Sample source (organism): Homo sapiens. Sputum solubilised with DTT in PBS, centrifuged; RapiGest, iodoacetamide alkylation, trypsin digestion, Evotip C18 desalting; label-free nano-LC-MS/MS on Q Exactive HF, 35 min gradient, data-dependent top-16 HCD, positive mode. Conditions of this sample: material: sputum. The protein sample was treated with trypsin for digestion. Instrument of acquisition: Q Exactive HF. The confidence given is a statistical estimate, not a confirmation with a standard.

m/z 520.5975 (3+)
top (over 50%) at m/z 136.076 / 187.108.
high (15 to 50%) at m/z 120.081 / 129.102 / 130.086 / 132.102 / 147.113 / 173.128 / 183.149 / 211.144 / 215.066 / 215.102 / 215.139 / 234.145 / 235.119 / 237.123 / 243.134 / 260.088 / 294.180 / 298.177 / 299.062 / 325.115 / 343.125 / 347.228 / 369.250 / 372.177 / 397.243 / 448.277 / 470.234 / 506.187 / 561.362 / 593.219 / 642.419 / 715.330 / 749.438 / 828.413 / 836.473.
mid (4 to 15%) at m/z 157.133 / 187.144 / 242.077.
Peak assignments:
y_1 +K 147.113
y_2 +S 234.145
y_3 +L 347.228
y_4 +T 448.277
y_5 +L 561.362
y_7 +ST 749.438
y_8 +S 836.473
b_2 +(cam)-DS 260.088
y_1-H2O 129.102
y_1-NH3 130.086
b_2-H2O 242.077
b_3-H2O 343.125
b_4-H2O 506.187
b_5-H2O 593.219
Y immonium 136.076
Sequence: (cam)-DSTYSLSSTLTLSK
P(correct): 0.70
Precursor neutral mass: 1558.771 Da